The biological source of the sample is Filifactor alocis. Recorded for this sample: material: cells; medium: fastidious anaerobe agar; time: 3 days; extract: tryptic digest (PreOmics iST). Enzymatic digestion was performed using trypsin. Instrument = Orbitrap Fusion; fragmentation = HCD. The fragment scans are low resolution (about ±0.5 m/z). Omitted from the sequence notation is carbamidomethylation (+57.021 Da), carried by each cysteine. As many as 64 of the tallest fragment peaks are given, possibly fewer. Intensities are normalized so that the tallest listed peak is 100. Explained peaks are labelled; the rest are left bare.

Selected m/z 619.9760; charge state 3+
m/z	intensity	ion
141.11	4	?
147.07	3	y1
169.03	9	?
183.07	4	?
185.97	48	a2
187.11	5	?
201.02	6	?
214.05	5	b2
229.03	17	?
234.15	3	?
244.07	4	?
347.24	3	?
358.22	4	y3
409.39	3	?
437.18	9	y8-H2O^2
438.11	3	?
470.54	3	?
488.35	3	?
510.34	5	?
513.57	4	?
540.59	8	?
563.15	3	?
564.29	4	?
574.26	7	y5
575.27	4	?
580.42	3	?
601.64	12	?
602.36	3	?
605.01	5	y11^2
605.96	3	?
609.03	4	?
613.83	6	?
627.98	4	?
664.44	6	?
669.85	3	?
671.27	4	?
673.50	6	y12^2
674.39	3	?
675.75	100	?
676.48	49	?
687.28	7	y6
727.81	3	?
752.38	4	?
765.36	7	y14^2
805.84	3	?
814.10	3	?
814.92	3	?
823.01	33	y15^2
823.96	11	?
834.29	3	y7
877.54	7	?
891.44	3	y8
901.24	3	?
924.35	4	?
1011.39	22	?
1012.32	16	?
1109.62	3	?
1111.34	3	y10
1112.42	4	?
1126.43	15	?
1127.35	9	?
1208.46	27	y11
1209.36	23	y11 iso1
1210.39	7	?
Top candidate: NVDAIHPGYGFLSENPK (0.99)
Intensity explained: 32%